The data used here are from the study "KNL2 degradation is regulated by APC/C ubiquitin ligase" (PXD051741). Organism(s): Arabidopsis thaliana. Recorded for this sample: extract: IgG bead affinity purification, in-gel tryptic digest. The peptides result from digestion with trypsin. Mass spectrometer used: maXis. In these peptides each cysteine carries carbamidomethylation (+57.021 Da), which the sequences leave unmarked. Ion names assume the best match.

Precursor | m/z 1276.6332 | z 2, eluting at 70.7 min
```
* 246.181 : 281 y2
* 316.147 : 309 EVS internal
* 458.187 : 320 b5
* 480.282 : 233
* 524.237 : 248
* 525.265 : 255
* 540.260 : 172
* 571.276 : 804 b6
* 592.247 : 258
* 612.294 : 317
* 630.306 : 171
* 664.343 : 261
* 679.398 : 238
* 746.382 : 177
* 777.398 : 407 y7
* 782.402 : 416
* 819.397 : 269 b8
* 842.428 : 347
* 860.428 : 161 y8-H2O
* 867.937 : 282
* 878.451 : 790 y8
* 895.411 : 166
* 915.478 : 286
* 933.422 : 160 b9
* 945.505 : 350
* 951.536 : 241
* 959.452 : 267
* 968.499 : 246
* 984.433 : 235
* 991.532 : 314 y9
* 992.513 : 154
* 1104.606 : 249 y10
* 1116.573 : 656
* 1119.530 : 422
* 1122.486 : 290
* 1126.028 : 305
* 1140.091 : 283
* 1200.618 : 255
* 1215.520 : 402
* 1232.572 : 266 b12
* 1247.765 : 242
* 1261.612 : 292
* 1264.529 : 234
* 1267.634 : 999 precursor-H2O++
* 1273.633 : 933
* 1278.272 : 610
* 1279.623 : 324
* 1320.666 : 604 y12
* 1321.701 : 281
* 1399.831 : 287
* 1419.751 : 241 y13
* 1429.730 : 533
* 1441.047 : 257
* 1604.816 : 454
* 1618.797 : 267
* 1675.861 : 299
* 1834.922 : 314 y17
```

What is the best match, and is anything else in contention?
EAGAEIFTNAEVSEILTEDSSIVK - confident

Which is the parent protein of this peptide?
Pyridine nucleotide-disulfide oxidoreductase domain-containing protein 2 (AT9943_LOCUS21735, A0A7G2FJC2), residues 553 to 576 (other genes whose proteins hold it: 4).

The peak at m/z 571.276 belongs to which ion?
mz=571.276; ion=b6; description=the first 6 residues (EAGAEI), charge 1+